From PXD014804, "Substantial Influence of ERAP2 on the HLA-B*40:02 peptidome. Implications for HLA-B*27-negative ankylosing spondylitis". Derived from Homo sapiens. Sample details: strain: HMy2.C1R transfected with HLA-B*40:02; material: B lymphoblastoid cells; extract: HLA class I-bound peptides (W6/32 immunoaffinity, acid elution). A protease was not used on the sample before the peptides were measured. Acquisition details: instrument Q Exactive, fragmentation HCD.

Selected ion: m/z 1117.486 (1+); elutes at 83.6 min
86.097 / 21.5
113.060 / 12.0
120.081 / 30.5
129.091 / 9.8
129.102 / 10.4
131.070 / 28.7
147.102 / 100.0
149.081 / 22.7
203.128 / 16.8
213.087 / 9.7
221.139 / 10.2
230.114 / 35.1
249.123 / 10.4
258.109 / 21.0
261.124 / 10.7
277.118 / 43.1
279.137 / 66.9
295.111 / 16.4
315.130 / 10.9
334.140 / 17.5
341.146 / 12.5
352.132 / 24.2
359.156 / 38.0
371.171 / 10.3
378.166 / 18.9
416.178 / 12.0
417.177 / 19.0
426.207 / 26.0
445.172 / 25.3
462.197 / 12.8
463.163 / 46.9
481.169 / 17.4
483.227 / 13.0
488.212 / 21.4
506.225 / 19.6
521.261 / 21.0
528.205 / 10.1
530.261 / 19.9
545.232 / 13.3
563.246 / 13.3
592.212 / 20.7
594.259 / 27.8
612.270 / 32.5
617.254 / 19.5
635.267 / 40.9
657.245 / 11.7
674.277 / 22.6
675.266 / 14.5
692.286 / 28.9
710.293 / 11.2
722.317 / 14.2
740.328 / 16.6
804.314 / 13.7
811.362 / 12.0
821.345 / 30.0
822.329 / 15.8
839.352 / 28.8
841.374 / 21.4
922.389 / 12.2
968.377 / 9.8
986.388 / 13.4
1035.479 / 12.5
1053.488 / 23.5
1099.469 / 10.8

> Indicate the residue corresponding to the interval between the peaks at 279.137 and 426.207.
That is a gap of 147.070, so it matches phenylalanine (F) (residue mass 147.068).

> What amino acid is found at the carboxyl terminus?
Leucine or isoleucine [L/I].

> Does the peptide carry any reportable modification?
Yes; oxidation on M8.

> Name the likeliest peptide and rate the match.
FETQEGFM(ox)L [0.99]

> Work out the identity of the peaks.
86.097  Imm-L/I
120.081  Imm-F
230.114  int(TQ)
249.123  a2
258.109  int(QE)
261.124  y2-H2O
277.118  b2
279.137  y2
295.111  int(FM(ox))
315.130  int(QEG)
334.140  int(EGF)
341.146  int(ETQ-H2O)
352.132  int(GFM(ox))
359.156  int(ETQ)
378.166  b3
416.178  int(TQEG)
426.207  y3
462.197  int(QEGF)
483.227  y4
488.212  b4-H2O
506.225  b4
594.259  y5-H2O
612.270  y5
617.254  b5-H2O
635.267  b5
674.277  b6-H2O
675.266  b6-NH3
692.286  b6
722.317  y6-H2O
740.328  y6
811.362  a7
821.345  b7-H2O
822.329  b7-NH3
839.352  b7
841.374  y7
922.389  b8-CH4SO
968.377  b8-H2O
986.388  b8
1053.488  precursor-CH4SO
1099.469  precursor-H2O

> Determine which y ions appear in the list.
y2, y3, y4, y5, y6 and y7.

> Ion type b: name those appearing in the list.
b2, b3, b4, b5, b6, b7 and b8.